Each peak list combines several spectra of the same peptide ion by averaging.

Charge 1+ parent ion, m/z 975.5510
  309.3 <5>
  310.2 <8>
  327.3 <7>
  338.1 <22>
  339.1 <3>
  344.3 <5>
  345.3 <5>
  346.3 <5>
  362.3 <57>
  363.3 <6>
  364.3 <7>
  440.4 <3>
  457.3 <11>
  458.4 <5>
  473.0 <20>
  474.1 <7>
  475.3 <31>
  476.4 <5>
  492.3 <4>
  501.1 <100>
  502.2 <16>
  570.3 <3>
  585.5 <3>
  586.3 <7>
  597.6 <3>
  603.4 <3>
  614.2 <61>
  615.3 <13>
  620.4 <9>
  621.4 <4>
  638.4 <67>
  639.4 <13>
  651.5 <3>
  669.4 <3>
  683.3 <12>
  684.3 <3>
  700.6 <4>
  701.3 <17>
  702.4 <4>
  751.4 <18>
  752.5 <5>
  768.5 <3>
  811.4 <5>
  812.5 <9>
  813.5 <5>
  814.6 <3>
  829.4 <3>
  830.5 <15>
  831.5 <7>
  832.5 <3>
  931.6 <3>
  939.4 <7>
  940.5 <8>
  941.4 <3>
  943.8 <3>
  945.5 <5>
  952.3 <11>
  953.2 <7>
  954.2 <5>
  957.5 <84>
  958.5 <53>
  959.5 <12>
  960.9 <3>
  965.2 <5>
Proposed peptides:
1. Q(pyro)LIYLSQK	firm
Molecular formula: C46H74N10O13
Calculated monoisotopic mass: 974.5437 Da
Bonds covered: 5 of 7
Source protein: Albumin (ALB, P19121)
Location: 243-250
Protein's organism: Gallus gallus
Order taken from the database: Q1-L2, Q7-K8
Peak labels: 310.2 a(3) | 338.1 b(3) | 362.3 y(3) | 363.3 y(3) iso1 | 457.3 y(4)-H2O | 475.3 y(4) | 476.4 y(4) iso1 | 501.1 b(4) | 502.2 b(4) iso1 | 614.2 b(5) | 615.3 b(5) iso1 | 620.4 y(5)-H2O | 621.4 y(5)-H2O iso1 | 638.4 y(5) | 639.4 y(5) iso1 | 683.3 b(6)-H2O | 684.3 b(6)-H2O iso1 | 701.3 b(6) | 702.4 b(6) iso1 | 751.4 y(6) | 752.5 y(6) iso1 | 957.5 parent-H2O

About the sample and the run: The specimen is from Gallus gallus. Tandem mass spectra were obtained by CID. Low-resolution MS/MS; allow 0.5 m/z on fragment masses.